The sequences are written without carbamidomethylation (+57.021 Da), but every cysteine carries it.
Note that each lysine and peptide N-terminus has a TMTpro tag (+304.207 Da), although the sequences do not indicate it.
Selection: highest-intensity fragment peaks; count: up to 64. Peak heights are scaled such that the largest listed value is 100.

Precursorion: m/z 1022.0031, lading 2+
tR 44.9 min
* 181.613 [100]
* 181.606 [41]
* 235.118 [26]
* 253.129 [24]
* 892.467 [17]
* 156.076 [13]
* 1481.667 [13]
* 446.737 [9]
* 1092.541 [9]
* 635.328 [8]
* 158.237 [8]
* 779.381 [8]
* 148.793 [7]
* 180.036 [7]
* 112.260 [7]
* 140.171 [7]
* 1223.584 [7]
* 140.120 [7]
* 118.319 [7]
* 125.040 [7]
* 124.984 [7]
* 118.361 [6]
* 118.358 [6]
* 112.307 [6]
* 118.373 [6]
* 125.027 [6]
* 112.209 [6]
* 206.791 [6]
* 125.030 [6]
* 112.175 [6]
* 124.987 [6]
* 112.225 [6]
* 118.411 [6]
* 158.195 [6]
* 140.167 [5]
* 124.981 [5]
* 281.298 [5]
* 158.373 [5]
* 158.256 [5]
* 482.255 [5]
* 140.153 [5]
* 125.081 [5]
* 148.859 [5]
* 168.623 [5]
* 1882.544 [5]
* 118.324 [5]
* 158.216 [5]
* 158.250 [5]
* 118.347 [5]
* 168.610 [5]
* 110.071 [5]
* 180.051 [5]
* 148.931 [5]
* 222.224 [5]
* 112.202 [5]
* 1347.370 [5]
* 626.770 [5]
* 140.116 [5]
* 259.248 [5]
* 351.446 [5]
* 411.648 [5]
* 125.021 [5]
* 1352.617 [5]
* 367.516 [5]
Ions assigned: 110.071 is imm H | 156.076 is y_1 | 235.118 is y_2-H2O | 253.129 is y_2 | 635.328 is b_3 | 779.381 is b_5 | 892.467 is b_6 | 1092.541 is b_8 | 1223.584 is b_9 | 1352.617 is b_10 | 1481.667 is b_11
Suggested sequence: SQDSGIAEMEELPVPH [secure]
Modified residues: only the fixed ones
Chemical formula: C81[13C]7H140N20[15N]2O31S
Calculated monoisotopic mass: 2041.9951 Da
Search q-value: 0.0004
Source protein: Phytanoyl-CoA hydroxylase-interacting protein-like (PHYHIPL, Q96FC7)
Residues: 39-54
Taxon: Homo sapiens
Precursor neutral mass: 2041.992 Da
Termini: one end was not made by the enzyme
Order not shown by the fragments: S1-D3, S4-G5, A7-E8, L12-V14

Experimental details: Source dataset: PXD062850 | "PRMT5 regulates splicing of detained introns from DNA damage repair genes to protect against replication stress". Sample: Homo sapiens. Sample conditions: material: Merkel cell carcinoma cells. The proteins were cleaved with trypsin. Mass spectrometer: Orbitrap Eclipse. Fragmentation method: HCD.